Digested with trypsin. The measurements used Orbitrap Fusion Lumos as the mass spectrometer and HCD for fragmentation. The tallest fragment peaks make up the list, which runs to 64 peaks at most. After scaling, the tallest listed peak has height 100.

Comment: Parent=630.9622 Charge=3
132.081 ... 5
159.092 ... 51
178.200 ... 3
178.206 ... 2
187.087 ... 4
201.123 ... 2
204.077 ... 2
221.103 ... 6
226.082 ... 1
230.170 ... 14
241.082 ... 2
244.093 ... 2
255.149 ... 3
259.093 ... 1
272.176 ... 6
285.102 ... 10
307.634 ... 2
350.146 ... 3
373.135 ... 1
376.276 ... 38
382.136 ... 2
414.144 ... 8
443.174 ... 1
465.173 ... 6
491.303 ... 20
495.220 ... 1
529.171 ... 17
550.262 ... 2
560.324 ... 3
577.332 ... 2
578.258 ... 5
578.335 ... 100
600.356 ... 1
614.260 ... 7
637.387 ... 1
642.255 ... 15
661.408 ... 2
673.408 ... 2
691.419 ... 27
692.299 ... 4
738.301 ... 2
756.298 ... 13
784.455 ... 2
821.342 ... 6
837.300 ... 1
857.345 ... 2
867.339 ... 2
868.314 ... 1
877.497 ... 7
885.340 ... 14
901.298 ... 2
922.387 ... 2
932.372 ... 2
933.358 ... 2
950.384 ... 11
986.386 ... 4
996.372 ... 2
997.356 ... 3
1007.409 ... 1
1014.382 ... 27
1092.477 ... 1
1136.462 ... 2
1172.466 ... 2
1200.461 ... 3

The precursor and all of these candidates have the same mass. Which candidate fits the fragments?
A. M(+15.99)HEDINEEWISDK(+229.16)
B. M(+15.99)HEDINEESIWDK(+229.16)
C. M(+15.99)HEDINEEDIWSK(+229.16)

M(+15.99)HEDINEEWISDK(+229.16), candidate A. The matched b and y ions number 14 for A, 11 for B and 10 for C.

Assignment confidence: probable, 95%
Fragment matches: 578.335: y3 | 159.092: immonium W | 376.276: y1 | 691.419: y4 | 1014.382: b8 | 491.303: y2 | 529.171: b4 | 642.255: b5 | 885.340: b7 | 230.170: tag ion | 756.298: b6 | 950.384: b8-CH4SO | 285.102: b2 | 414.144: b3 | 614.260: a5 | 877.497: y5 | 821.342: b7-CH4SO | 221.103: b2-CH4SO | 465.173: b4-CH4SO | 578.258: b5-CH4SO | 692.299: b6-CH4SO | 986.386: a8 | 350.146: b3-CH4SO | 1200.461: b9 | 560.324: y3-H2O | 997.356: b8-NH3 | 857.345: a7 | 996.372: b8-H2O | 1136.462: b9-CH4SO | 382.136: int(HED) | 1172.466: a9 | 244.093: int(NE) | 241.082: int(EE-H2O) | 673.408: y4-H2O | 201.123: int(IS) | 443.174: b7 2+ | 868.314: b7-NH3 | 259.093: int(EE) | 226.082: int(NE-H2O) | 495.220: int(HEDI) | 373.135: int(NEE)